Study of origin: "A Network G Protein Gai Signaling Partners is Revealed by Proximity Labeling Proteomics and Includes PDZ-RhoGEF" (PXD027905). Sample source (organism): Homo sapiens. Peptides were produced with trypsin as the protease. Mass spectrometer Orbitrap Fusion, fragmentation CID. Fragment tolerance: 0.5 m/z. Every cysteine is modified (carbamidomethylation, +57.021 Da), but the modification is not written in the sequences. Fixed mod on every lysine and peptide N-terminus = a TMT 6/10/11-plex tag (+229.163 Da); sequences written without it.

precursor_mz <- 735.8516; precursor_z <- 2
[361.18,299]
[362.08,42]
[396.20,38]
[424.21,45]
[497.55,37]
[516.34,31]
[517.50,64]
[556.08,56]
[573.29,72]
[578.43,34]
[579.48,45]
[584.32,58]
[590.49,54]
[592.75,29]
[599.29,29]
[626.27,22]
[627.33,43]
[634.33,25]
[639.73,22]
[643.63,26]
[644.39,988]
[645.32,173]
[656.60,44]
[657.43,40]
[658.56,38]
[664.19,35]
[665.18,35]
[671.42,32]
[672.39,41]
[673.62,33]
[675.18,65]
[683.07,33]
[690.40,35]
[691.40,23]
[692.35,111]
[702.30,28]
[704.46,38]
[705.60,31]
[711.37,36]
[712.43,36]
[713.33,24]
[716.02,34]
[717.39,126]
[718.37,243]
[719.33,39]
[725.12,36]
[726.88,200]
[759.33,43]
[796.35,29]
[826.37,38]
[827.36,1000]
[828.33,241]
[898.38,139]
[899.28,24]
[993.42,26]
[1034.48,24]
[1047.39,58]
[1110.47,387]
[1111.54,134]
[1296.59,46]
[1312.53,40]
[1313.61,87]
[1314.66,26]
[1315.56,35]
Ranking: {"GHCQDAPDSVR": "secure, 99%"}
Calculated mass: 1469.6884 Da
Mass error: +0.2 ppm
Share of listed intensity explained: 68%
Backbone bonds with an ion: 8 of 10
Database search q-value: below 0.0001
From protein: Sprouty-related, EVH1 domain-containing protein 2 (SPRED2, Q7Z698)
Residues: 324-334
Observed mass: 1469.689 Da
Residues the ladder does not order: P7-D8, S9-V10
Peak labels:
y3	361.18
y3 isotope	362.08
a2	396.20
b2	424.21
y5	573.29
b3	584.32
y10^2+	592.75
y6-H2O	626.27
y6-NH3	627.33
y6	644.39
y6 isotope	645.32
b4	712.43
p-H2O^2+	726.88
y7	759.33
b5	827.36
b5 isotope	828.33
b6	898.38
b6 isotope	899.28
y9	1047.39
b8	1110.47
b8 isotope	1111.54
b10	1296.59